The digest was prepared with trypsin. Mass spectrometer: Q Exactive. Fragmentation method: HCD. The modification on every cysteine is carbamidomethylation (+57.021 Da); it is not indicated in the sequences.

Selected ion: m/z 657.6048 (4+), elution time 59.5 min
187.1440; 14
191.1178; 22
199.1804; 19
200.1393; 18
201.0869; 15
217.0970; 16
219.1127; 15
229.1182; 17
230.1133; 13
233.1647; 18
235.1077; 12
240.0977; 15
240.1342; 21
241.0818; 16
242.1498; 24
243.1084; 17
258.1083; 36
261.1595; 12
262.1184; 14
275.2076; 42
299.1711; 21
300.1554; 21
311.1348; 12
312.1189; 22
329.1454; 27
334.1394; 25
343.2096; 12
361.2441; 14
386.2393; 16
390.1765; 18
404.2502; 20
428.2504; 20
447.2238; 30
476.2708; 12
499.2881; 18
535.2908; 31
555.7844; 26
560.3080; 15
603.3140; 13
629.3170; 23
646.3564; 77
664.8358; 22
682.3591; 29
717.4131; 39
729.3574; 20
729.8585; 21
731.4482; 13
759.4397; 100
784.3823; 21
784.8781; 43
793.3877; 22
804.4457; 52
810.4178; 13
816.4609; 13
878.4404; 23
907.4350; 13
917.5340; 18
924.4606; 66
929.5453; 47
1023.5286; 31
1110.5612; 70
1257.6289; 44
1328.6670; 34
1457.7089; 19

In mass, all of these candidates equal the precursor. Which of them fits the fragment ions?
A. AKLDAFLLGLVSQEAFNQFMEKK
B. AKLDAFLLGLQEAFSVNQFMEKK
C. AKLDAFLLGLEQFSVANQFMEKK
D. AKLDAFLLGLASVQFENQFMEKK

B

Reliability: 0.99
Explained peaks: 191.12 internal AF-CO; 200.14 b2; 201.09 internal EA; 217.10 internal FS-H2O; 219.11 internal AF; 229.12 internal LD; 230.11 internal QE-CO; 233.16 internal FL-CO; 235.11 internal FS; 240.10 internal QE-H2O; 242.15 internal LQ; 243.11 internal NQ; 258.11 internal QE; 261.16 internal FL; 275.21 y2; 299.17 internal GLQ; 300.16 internal LDA; 311.13 internal QEA-H2O; 329.15 internal QEA; 334.14 internal DAF; 386.24 y3-H2O; 390.18 internal NQF; 404.25 y3; 428.25 b4; 447.22 internal LDAF; 499.29 b5; 535.29 y4; 555.78 y9++; 629.32 y10++; 646.36 b6; 664.84 y11++; 682.36 y5; 729.36 y12++; 729.86 y12++ isotope; 731.45 a7; 759.44 b7; 784.38 y13-H2O++; 784.88 y13-NH3++; 793.39 y13++; 810.42 y6; 878.44 y15++; 907.44 y7-NH3; 924.46 y7; 929.55 b9; 1023.53 y8; 1110.56 y9; 1257.63 y10; 1328.67 y11; 1457.71 y12